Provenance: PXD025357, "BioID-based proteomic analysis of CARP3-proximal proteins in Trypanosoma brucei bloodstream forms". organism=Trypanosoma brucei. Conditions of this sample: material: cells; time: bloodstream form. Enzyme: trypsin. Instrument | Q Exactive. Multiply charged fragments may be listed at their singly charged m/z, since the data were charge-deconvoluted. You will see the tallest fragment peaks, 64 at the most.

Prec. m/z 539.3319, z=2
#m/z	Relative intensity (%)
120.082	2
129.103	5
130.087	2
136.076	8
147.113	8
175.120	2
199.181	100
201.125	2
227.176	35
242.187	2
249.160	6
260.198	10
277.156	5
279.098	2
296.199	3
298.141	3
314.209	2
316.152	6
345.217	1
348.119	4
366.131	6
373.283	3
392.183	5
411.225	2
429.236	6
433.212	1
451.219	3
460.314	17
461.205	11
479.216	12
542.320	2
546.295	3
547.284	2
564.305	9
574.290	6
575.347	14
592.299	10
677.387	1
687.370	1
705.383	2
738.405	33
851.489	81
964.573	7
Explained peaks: 147.113 y1 +K, 260.198 y2 +L, 373.283 y3 +L, 460.314 y4 +S, 575.347 y5 +D, 738.405 y6 +Y, 851.489 y7 +L, 964.573 y8 +I, 227.176 b2 +LI, 705.383 b6, 129.103 y1-H2O, 130.087 y1-NH3, 242.187 y2-H2O, 687.370 b6-H2O, 199.181 a2, 677.387 a6, 201.125 internal SL, 249.160 internal LY-CO, 277.156 internal LY, 279.098 internal YD, 296.199 internal SLL-H2O, 298.141 internal DSL-H2O, 314.209 internal SLL, 316.152 internal DSL, 348.119 internal YDS-H2O, 366.131 internal YDS, 392.183 internal LYD, 429.236 internal DSLL, 479.216 internal LYDS, 136.076 imm Y
Proposed sequence: LILYDSLLK
How sure: almost certain
PTMs: none
Formula: C52H88N10O14
Monoisotopic mass: 1076.6481 Da
Precursor error: +1.0 ppm
Bond coverage: 8 of 8
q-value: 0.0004
Protein match: C2 domain-containing protein (Tb11.02.1980, Q385X5)
Residues: 45-53
Taxon: Trypanosoma brucei
Measured neutral mass: 1076.649 Da